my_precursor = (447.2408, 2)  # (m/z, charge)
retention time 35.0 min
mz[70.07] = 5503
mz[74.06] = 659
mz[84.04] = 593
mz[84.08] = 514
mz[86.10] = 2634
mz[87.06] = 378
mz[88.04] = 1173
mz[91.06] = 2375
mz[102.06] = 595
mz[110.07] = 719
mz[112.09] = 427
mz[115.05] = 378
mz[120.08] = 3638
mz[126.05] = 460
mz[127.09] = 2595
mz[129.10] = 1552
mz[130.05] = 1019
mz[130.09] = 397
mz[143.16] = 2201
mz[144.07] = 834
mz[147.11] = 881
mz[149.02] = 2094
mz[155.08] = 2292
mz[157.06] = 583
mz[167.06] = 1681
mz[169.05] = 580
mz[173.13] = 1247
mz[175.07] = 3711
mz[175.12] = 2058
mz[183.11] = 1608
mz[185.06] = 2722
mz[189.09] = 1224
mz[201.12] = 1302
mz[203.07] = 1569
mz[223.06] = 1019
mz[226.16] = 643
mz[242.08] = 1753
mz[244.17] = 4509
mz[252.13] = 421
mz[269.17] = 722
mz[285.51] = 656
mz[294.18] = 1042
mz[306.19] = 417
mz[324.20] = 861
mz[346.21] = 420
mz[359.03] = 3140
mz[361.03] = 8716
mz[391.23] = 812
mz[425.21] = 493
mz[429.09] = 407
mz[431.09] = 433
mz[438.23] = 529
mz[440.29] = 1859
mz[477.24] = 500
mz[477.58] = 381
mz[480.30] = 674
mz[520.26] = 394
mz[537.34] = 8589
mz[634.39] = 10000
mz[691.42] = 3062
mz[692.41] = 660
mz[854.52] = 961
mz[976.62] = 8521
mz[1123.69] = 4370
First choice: DSGPPPVPK (confident, 99%)
Modifications: none
Chemical formula: C40H64N10O13
Theoretical neutral mass: 892.4654 Da
Mass error: +1.8 ppm
Cleavages seen: 6 of 8
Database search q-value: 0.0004
Measured neutral mass: 892.467 Da
Explained peaks:
* 70.07 = imm. P
* 84.08 = imm. K-NH3
* 88.04 = a1
* 129.10 = y1-H2O
* 130.09 = y1-NH3
* 147.11 = y1
* 175.07 = a2
* 185.06 = b2-H2O
* 203.07 = b2
* 226.16 = y2-H2O
* 242.08 = b3-H2O
* 244.17 = y2
* 252.13 = int. GPP
* 269.17 = y5++
* 294.18 = int. PPV
* 346.21 = y7++
* 391.23 = int. PPPV
* 438.23 = parent-H2O++
* 440.29 = y4
* 537.34 = y5
* 634.39 = y6
* 691.42 = y7

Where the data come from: The biological material was derived from Homo sapiens. Sample conditions: extract: MHC class I immunoprecipitated peptides. No protease was added before measurement. Acquired on orbitrap.